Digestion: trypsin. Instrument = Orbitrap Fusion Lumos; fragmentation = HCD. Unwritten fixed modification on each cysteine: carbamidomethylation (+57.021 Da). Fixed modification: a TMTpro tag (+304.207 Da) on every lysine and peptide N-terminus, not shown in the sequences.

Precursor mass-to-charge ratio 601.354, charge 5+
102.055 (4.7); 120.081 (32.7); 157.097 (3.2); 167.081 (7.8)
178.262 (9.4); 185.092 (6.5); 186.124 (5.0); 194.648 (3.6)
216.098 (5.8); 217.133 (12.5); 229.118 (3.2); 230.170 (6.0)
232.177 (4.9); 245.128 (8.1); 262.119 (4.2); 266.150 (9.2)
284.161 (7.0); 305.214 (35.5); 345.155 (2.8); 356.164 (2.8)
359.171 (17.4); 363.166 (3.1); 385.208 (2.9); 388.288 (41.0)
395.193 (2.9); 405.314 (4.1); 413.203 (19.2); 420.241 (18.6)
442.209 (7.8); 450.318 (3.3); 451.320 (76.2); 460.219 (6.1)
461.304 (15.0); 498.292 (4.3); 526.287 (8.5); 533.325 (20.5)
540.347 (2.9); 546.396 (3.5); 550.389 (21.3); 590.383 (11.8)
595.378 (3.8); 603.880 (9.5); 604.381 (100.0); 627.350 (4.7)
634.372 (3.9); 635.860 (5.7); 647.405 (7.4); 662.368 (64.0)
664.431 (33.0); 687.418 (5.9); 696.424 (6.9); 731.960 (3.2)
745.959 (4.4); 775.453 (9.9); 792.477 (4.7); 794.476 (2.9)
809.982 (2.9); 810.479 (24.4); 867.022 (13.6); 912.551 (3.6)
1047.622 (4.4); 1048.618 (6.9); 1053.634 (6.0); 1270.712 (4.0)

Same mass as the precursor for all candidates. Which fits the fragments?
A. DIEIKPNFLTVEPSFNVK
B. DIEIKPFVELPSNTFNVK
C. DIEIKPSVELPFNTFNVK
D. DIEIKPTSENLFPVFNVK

The peptide is DIEIKPSVELPFNTFNVK (C).

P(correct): 0.99
Assignments:
102.055  imm. E
120.081  imm. F
157.097  int(PS-CO)
167.081  int(PS-H2O)
185.092  int(PS)
216.098  int(NT)
217.133  int(PF-CO)
229.118  int(VE)
245.128  int(PF)
262.119  int(FN)
266.150  int(PSV-H2O)
284.161  int(PSV)
305.214  intact tag
345.155  int(FNT-H2O)
359.171  int(PFN)
363.166  int(FNT)
413.203  int(PSVE)
420.241  b1
451.320  y1
460.219  int(PFNT)
526.287  int(PSVEL)
533.325  b2
546.396  int(IK)
550.389  y2
595.378  b5-H2O++
604.381  b5++
627.350  y8-NH3++
634.372  a3
635.860  y8++
647.405  y3-NH3
662.368  b3
664.431  y3
687.418  b7-H2O++
696.424  b7++
745.959  b8++
775.453  b4
794.476  y4-NH3
810.479  b9++
867.022  b10++
912.551  y5
1270.712  y8